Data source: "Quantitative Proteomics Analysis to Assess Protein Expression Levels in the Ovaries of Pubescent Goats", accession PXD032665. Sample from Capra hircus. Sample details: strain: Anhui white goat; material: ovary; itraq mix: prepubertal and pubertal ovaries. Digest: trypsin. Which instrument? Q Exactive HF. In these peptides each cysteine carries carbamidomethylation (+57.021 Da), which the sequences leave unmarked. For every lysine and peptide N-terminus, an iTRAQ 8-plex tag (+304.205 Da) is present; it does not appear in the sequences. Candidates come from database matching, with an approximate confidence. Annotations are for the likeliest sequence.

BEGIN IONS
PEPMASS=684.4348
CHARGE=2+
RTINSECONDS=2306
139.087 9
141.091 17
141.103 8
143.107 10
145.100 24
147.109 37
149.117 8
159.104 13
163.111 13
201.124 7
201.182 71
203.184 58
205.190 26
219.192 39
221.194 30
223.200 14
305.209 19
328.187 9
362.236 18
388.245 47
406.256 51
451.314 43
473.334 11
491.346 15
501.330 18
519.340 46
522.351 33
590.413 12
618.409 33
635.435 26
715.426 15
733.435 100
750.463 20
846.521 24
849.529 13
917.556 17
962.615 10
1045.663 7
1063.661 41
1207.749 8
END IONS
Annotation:
whole tag 305.209
LVD internal 328.187
b1 406.256
y1 451.314
a2 491.346
b2-H2O 501.330
b2 519.340
y2 522.351
a3 590.413
b3 618.409
y3 635.435
b4-H2O 715.426
b4 733.435
y4 750.463
b5 846.521
y5 849.529
b6 917.556
y6 962.615
Proposed peptide: TLVDIAK
Certainty: fairly high
Other contenders: TLVDLAK, very low
I/L variants: identical fragment masses.
PTMs: only the fixed ones
Mass error: -6.9 ppm
Intensity explained: 49%
Backbone bonds with an ion: 6 of 6
Observed mass: 1366.855 Da